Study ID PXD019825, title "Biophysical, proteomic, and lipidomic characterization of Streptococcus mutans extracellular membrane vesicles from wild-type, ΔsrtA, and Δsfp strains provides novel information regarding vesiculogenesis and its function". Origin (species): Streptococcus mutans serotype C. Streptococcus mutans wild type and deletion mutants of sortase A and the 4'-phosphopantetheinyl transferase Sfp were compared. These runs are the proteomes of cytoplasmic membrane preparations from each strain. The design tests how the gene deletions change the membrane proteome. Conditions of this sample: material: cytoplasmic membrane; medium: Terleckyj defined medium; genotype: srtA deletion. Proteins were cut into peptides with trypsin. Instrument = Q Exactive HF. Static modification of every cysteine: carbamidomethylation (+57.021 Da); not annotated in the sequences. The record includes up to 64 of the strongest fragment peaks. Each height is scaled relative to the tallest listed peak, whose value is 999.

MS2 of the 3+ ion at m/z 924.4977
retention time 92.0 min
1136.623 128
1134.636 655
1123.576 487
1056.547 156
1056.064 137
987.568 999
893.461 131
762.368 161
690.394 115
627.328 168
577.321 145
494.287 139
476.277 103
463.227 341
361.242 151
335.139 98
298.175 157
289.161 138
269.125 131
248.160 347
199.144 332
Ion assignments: b2 at 199.144; y2 at 248.160; int. PGN at 269.125; y5^2 at 289.161; int. PTV at 298.175; y3 at 361.242; int. YGNK at 463.227; y4 at 476.277; y9^2 at 494.287; y5 at 577.321; int. PTVLTD at 627.328; y6 at 690.394; y9 at 987.568; y19^2 at 1056.064; b10 at 1123.576; y10 at 1134.636
Sequence: VVYGNKPIDHPGNFVFPTVLTDITK
Confidence: good
Molecular formula: C130H199N31O36; Calculated mass: 2770.4694 Da; Precursor error: +0.7 ppm; Explained intensity: 87%; Cleavages seen: 10 of 24; Protein match: NAD-dependent succinate-semialdehyde dehydrogenase (IGS65_007430, A0AAX1K196); Residues: 329-353; Species: Streptococcus mutans